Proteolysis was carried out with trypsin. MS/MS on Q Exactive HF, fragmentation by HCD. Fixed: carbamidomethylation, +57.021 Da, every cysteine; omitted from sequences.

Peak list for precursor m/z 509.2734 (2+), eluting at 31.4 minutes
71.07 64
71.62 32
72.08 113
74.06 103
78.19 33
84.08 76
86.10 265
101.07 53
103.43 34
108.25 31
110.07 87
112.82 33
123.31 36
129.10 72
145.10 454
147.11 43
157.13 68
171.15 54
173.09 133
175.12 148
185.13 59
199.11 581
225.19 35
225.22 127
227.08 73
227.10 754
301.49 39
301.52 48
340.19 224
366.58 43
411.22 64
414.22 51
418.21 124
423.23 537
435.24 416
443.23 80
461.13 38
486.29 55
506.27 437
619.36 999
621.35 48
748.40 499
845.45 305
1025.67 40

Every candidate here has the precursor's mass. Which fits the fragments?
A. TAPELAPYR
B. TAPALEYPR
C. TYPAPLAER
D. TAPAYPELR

Answer: A

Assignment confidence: very high
Peak annotations:
  74.06 a(1)
  86.10 imm. L/I
  145.10 a(2)
  157.13 int(LA-CO)
  173.09 b(2)
  175.12 y(1)
  185.13 int(LA)
  199.11 int(PE-CO)
  227.10 int(PE)
  340.19 int(PEL)
  411.22 int(APEL)
  414.22 y(7)-H2O++
  418.21 y(3)-NH3
  423.23 y(7)++
  435.24 y(3)
  506.27 y(4)
  619.36 y(5)
  748.40 y(6)
  845.45 y(7)